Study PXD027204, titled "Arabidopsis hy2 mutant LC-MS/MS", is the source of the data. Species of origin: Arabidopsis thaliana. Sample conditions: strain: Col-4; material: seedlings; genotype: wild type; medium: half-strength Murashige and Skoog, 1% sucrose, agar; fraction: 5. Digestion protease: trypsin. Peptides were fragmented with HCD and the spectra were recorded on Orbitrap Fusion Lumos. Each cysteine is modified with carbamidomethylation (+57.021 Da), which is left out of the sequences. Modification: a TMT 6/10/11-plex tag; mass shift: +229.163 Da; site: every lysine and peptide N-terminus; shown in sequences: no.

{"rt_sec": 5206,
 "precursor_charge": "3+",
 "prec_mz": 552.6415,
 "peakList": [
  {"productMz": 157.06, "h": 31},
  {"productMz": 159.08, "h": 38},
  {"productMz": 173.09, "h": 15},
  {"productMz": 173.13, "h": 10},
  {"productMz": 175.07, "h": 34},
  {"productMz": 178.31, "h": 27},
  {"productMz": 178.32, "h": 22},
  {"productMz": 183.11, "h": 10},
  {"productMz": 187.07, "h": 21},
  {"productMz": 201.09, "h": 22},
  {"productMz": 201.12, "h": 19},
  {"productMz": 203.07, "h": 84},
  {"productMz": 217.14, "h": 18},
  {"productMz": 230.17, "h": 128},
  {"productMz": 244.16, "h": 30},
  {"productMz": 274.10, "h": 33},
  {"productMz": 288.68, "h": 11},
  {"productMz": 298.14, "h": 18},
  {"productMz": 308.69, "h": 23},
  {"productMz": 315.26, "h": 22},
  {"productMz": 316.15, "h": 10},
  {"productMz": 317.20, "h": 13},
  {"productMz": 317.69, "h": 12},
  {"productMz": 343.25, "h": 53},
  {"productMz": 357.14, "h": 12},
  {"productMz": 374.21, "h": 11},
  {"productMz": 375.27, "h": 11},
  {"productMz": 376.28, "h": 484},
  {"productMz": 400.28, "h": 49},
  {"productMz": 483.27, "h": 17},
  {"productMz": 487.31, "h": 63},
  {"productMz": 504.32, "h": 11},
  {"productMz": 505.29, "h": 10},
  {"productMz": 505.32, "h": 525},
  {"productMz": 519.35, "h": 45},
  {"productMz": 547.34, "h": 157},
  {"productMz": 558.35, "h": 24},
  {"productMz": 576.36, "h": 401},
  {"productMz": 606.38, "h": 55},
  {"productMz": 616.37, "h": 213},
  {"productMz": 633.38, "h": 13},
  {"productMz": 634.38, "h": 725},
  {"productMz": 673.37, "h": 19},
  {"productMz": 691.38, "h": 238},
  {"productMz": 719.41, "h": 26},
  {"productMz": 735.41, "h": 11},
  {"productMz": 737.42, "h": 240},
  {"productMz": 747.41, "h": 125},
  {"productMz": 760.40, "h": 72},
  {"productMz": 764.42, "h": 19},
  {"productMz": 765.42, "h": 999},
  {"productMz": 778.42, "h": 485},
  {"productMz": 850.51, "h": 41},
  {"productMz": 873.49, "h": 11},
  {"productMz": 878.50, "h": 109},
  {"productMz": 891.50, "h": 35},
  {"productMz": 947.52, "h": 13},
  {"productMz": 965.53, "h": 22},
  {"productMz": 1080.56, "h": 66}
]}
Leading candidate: IGFSMISDAEK - 99%
Modified residues: only the fixed ones | Explained intensity: 95% | Bonds covered: 10 of 10 | Neutral mass: 1654.903 Da
Labelled peaks: 159.08 (int(DA-CO)), 173.09 (int(AE-CO)), 173.13 (int(IS-CO)), 175.07 (int(SD-CO)), 183.11 (int(IS-H2O)), 187.07 (int(DA)), 201.09 (int(AE)), 201.12 (int(IS)), 203.07 (int(SD)), 230.17 (tag ion), 244.16 (y2-H2O(2+)), 274.10 (int(SDA)), 288.68 (y3(2+)), 298.14 (int(ISD-H2O)), 315.26 (a1), 316.15 (int(ISD)), 343.25 (b1), 376.28 (y1), 400.28 (b2), 487.31 (y2-H2O), 505.32 (y2), 519.35 (a3), 547.34 (b3), 558.35 (y3-H2O), 576.36 (y3), 606.38 (a4), 616.37 (b4-H2O), 634.38 (b4), 673.37 (y4-H2O), 691.38 (y4), 737.42 (a5), 747.41 (b5-H2O), 760.40 (y5-H2O), 765.42 (b5), 778.42 (y5), 850.51 (a6), 873.49 (y6-H2O), 878.50 (b6), 891.50 (y6), 947.52 (b7-H2O), 965.53 (b7), 1080.56 (b8)